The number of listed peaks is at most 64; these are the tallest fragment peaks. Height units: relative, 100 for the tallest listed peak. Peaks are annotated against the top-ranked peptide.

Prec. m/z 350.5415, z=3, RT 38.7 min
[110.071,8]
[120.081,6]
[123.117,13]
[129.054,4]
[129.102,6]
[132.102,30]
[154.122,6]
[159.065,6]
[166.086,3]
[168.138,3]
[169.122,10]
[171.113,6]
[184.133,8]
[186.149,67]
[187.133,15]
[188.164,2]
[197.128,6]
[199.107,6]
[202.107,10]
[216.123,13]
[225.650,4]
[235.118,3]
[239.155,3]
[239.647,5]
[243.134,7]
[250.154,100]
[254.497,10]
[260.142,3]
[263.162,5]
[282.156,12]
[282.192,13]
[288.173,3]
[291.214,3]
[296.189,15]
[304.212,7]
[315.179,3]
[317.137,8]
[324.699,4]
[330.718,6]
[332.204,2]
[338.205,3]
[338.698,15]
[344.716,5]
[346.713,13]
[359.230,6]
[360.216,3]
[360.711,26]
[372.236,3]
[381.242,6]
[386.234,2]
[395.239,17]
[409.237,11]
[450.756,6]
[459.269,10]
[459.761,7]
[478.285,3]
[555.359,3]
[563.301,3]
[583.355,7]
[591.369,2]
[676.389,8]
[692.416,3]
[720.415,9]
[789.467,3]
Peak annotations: imm(H) = 110.071, y1 = 132.102, a2 = 171.113, b2 = 199.107, y2-H2O = 243.134, b5++ = 282.156, b6++ = 338.698, b7-H2O++ = 386.234, b7++ = 395.239, b8-H2O++ = 450.756, b8++ = 459.761, internal HARI = 478.285, b5 = 563.301, b6 = 676.389, b7 = 789.467
Ranked matches:
1. TPHARIIEL 0.98
Modifications: none
Calculated monoisotopic mass: 1048.6029 Da
Error: -0.2 ppm
Matched intensity: 22%
Bonds covered: 5 of 8
Protein: Amyloid-beta A4 precursor protein-binding family A member 3 (APBA3, O96018)
Location: 537-545
Observed mass: 1048.603 Da
Residues the ladder does not order: T1-P2, H3-R5

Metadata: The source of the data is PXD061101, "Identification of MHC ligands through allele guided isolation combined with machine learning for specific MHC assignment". Sample organism: Homo sapiens. The study tests how the acetonitrile concentration used to elute MHC class I ligands from C18 cartridges changes which ligands are recovered, including modified peptides and allele-specific ligands. Immunoprecipitated MHC eluates from one cell line lysate were split and eluted with 5%, 20%, 35%, 50% acetonitrile or a sequential mix. The data also support a new MHC class I ligand prediction algorithm. The peptides were not produced by a protease digestion step. MS instrument: Q Exactive | fragmentation: HCD.